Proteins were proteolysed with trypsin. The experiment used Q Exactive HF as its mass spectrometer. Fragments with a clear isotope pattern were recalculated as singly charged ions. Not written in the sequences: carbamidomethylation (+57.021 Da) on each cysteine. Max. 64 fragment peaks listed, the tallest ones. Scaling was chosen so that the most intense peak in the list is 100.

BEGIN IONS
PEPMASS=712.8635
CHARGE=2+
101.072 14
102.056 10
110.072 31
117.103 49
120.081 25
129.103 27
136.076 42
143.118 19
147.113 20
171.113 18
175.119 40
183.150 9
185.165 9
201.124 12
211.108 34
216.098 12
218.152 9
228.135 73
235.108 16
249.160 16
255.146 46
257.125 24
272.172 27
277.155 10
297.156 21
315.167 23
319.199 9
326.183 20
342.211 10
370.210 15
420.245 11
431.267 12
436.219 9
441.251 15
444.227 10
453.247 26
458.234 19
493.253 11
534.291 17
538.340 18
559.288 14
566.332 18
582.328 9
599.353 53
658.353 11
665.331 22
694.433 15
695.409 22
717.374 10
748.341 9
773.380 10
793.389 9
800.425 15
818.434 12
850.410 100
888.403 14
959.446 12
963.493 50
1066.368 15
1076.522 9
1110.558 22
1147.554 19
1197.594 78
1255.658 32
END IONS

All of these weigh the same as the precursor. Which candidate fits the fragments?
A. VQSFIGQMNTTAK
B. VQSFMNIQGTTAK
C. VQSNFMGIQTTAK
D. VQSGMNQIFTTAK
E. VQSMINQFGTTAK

VQSFIGQMNTTAK, listed as A.

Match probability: 99%
Explained peaks: {"147.11": "y_1", "218.15": "y_2", "319.20": "y_3", "420.25": "y_4", "534.29": "y_5", "665.33": "y_6", "793.39": "y_7", "850.41": "y_8", "963.49": "y_9", "1110.56": "y_10", "1197.59": "y_11", "228.14": "b_2", "315.17": "b_3", "129.10": "y_1-H2O", "201.12": "y_2-NH3", "211.11": "b_2-NH3", "297.16": "b_3-H2O", "444.23": "b_4-H2O", "101.07": "immonium Q", "120.08": "immonium F"}